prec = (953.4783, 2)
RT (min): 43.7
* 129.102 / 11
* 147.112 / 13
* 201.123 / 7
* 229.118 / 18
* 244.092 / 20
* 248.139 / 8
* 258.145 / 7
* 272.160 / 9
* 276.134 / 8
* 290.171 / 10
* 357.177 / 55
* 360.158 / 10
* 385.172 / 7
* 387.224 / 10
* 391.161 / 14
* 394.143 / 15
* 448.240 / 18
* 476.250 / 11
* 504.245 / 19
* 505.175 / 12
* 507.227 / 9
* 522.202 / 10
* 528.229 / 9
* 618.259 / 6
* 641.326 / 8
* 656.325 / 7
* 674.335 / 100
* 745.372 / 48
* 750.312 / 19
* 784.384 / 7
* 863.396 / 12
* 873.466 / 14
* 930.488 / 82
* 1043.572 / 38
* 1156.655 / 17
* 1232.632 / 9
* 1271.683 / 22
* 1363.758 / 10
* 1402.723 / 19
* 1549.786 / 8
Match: LDQFMDLIGKAPESAE(+14.02)K
Confidence in the match: 0.90
Molecular formula: C84H136N20O28S | Explained intensity: 93% | Cleavages seen: 13 of 16 | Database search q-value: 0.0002
Assigned peaks: 147.112 -> y1, 290.171 -> y2, 448.240 -> y4, 674.335 -> y6, 745.372 -> y7, 873.466 -> y8, 930.488 -> y9, 1043.572 -> y10, 1156.655 -> y11, 1271.683 -> y12, 1402.723 -> y13, 1549.786 -> y14, 229.118 -> b2, 357.177 -> b3, 504.245 -> b4, 750.312 -> b6, 863.396 -> b7, 1232.632 -> b11, 129.102 -> y1-H2O, 272.160 -> y2-H2O, 656.325 -> y6-H2O, 618.259 -> b5-NH3, 201.123 -> a2, 476.250 -> a4, 244.092 -> int. DQ, 248.139 -> int. QF-CO, 276.134 -> int. QF, 360.158 -> int. MDL, 385.172 -> int. APES, 391.161 -> int. DQF, 394.143 -> int. FMD, 507.227 -> int. FMDL, 522.202 -> int. DQFM, 528.229 -> int. PESAE(+14.02)

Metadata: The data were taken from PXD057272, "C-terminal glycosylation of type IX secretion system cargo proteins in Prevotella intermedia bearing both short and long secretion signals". Sample source (organism): Prevotella intermedia ATCC 25611 = DSM 20706. Experimental condition: strain: ATCC 25611; medium: brain-heart infusion and tryptic soy broth with hemin, vitamin K and cysteine; time: 24 h growth. Protein digestion was performed with trypsin. Mass spectrometer: Orbitrap Fusion Lumos.